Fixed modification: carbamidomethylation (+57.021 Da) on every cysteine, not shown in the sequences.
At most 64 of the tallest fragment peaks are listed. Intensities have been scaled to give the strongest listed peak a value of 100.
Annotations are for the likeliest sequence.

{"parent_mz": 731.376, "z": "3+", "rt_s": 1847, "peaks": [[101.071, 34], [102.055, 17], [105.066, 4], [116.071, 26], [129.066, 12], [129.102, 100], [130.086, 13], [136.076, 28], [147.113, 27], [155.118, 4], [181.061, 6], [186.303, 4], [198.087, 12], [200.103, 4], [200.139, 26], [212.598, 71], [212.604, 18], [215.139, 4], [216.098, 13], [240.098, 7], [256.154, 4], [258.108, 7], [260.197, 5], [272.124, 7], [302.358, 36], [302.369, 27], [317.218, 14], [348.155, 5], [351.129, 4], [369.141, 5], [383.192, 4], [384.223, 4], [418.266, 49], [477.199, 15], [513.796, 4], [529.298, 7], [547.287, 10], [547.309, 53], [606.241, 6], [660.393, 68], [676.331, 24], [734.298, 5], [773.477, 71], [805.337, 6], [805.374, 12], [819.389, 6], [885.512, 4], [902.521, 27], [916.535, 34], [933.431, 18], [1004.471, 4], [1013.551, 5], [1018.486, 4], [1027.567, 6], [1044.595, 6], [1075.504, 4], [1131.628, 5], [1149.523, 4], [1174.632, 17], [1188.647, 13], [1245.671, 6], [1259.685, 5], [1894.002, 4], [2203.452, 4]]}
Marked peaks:
147.113,y1 +K
260.197,y2 +I
317.218,y3 +G
418.266,y4 +T
547.309,y5 +E
660.393,y6 +L
773.477,y7 +L
916.535,y8 +E(me)
1044.595,y9 +Q
1131.628,y10 +S
1188.647,y11 +G
1259.685,y12 +A
200.139,b2 +KA
384.223,b4 +PS
547.287,b5 +Y
676.331,b6 +E
805.374,b7 +E
933.431,b8 +Q
1004.471,b9 +A
129.102,y1-18
130.086,y1-17
529.298,y5-18
1027.567,y9-17
513.796,y9-18^2
129.066,internal AG
198.087,internal SQ-18
200.103,internal QA
216.098,internal SQ
240.098,internal EQ-18
258.108,internal EQ
272.124,internal QE(me)
348.155,internal PSY
477.199,internal PSYE
606.241,internal PSYEE
734.298,internal PSYEEQ
101.071,immonium Q
102.055,immonium E
136.076,immonium Y
Plausible peptides:
- KAPSYEEQAGSQE(me)LLETGIK	strong, 90%
Modified residues: methylation on E13
Calculated monoisotopic mass: 2191.1008 Da
Intensity explained: 71%
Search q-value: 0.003
Protein match: ATP synthase subunit beta (atpD, Q5ZRA1)
Precursor neutral mass: 2191.106 Da
Order not shown by the fragments: K1-A2, P3-S4

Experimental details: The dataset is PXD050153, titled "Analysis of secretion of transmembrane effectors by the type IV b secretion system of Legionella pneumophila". This one is from Legionella pneumophila. The proteins were cleaved with trypsin. Precursors were fragmented using HCD; instrument: Q Exactive.